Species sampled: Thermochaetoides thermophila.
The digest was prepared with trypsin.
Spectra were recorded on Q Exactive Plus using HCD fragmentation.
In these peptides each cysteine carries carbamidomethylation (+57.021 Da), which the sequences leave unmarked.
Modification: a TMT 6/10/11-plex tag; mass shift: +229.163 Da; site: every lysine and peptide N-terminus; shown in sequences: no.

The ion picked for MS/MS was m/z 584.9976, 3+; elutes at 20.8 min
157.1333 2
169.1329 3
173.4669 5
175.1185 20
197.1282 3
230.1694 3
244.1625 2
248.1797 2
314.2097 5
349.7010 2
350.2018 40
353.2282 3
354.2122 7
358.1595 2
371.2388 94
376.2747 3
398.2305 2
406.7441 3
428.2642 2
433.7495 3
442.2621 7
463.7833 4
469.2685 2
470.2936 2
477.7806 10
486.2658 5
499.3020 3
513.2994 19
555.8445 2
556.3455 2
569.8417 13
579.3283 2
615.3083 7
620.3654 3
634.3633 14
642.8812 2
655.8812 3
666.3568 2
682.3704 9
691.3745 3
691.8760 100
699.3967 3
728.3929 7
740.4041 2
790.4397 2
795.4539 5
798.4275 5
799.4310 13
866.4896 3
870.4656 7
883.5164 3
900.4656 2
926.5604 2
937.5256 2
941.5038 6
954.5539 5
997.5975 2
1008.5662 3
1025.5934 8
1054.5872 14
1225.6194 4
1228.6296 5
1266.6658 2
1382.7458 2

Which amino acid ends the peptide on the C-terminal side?
R (arginine).

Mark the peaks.
169.1329 int(PV-CO), 175.1185 y1, 197.1282 int(PV), 230.1694 whole tag, 244.1625 b2(2+), 350.2018 b4(2+), 353.2282 y3-H2O, 354.2122 y3-NH3, 358.1595 int(LED), 371.2388 y3, 398.2305 b5-NH3(2+), 406.7441 b5(2+), 433.7495 b6-NH3(2+), 442.2621 b6(2+), 469.2685 b7-NH3(2+), 470.2936 b2-NH3, 477.7806 b7(2+), 486.2658 y4, 513.2994 b8(2+), 569.8417 b9(2+), 615.3083 y5, 634.3633 b10(2+), 682.3704 b4-NH3, 691.8760 b11(2+), 699.3967 b4, 728.3929 y6, 740.4041 b12(2+), 795.4539 b5-NH3, 799.4310 y7, 866.4896 b6-NH3, 870.4656 y8, 883.5164 b6, 926.5604 a7, 937.5256 b7-NH3, 941.5038 y9, 954.5539 b7, 997.5975 a8, 1008.5662 b8-NH3, 1025.5934 b8, 1054.5872 y10, 1266.6658 y12, 1382.7458 b11

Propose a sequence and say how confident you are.
TRPDLAAALEDPVR
Match confidence: high, 99%

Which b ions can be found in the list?
b2, b4, b5, b6, b7, b8, b9, b10, b11 and b12.

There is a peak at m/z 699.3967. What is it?
The peak at m/z 699.3967 belongs to b4, i.e. the first 4 residues (TRPD), charge 1+.

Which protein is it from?
DNA damage-inducible protein 1 (CTHT_0029630, G0S8E8, Chaetomium thermophilum), residues 216 to 229.

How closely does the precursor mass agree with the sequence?
The m/z calculates to 584.9984, so the error is -1.3 ppm.